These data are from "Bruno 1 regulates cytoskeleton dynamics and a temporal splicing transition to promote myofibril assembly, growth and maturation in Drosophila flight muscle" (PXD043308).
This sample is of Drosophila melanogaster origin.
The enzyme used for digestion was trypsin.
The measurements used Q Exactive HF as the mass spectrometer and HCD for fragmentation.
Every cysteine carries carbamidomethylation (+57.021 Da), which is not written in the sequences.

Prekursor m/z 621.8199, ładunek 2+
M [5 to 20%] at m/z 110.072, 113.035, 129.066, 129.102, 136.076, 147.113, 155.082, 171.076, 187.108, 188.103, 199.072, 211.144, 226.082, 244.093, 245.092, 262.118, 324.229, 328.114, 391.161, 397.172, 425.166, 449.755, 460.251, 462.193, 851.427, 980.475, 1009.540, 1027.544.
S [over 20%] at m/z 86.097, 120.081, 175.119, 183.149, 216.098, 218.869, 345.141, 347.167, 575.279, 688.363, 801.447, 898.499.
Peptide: TNEPIIIDGDR, probability 99%
Chemical formula: C52H87N15O20
Calculated monoisotopic mass: 1241.6252 Da
Bonds covered: 8 of 10
Precursor neutral mass: 1241.625 Da
Residues whose order the peaks leave open: T1-N2, G9-D10
Explained peaks:
L/I immonium: 86.097
y1: 175.119
internal-PI-CO: 183.149
a2: 188.103
b2-NH3: 199.072
internal-PI: 211.144
b2: 216.098
internal-NE-H2O: 226.082
internal-NE: 244.093
internal-PII: 324.229
b3-NH3: 328.114
b3: 345.141
y3: 347.167
b4-NH3: 425.166
y8^2: 449.755
y4: 462.193
y5: 575.279
y6: 688.363
y7: 801.447
y8: 898.499
y9-H2O: 1009.540
y9: 1027.544